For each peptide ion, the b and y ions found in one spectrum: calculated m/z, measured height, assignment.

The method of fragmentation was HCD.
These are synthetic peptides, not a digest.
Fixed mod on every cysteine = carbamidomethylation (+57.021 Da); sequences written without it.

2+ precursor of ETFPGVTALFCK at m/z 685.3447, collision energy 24
496.765 100 y9++
992.523 62 y9+
570.299 46 y10++
739.381 21 y6+
231.098 10 b2+
895.471 9 y8+
454.212 6 y3+
307.143 5 y2+
378.166 5 b3+
638.333 5 y5+
1139.592 5 y10+
567.296 4 y4+
838.449 3 y7+
147.113 2 y1+
631.309 2 b6+

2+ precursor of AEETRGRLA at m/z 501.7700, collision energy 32
466.251 100 y8++
337.209 64 y6++
401.730 43 y7++
400.704 32 b7++
201.087 28 b2+
416.262 14 y4+
203.139 6 y2+
457.246 5 b8++
587.278 3 b5+
286.685 2 y5++
330.130 2 b3+

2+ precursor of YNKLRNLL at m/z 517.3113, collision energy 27
628.414 100 y5+
756.509 100 y6+
451.764 87 b7++
435.780 75 y7++
278.114 48 b2+
378.758 48 y6++
132.102 46 y1+
515.330 36 y4+
870.552 21 y7+
789.437 15 b6+
395.222 12 b6++
519.293 10 b4+
245.186 9 y2+
675.394 7 b5+
406.208 6 b3+

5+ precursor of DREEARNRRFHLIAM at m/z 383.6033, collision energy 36
489.915 100 b11+++
150.058 57 y1+
527.610 47 b12+++
530.221 30 b4+
444.229 9 b10+++
401.178 8 b3+
565.305 8 b13+++
272.135 7 b2+
395.206 5 b9+++
221.095 4 y2+
379.183 4 b6++
436.204 3 b7++
588.984 3 b14+++
462.263 2 y11+++
505.277 2 y12+++
734.369 2 b11++

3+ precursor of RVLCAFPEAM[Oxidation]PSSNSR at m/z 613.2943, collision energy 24
647.311 100 y6+
747.397 67 b6+
546.243 44 y10++
600.329 26 b5+
324.159 25 y6++
522.768 25 b9++
973.492 14 b8+
1091.479 14 y10+
1044.530 12 b9+
487.250 11 b8++
596.286 11 b10++
794.346 11 y7+
397.677 9 y7++
865.383 8 y8+
1191.565 8 b10+
550.258 5 y5+
529.292 4 b4+
300.668 3 b5++
374.202 3 b6++
422.729 3 b7++
433.195 3 y8++
463.226 3 y4+
619.777 3 y11++
994.426 3 y9+
265.149 1 b4++
369.261 1 b3+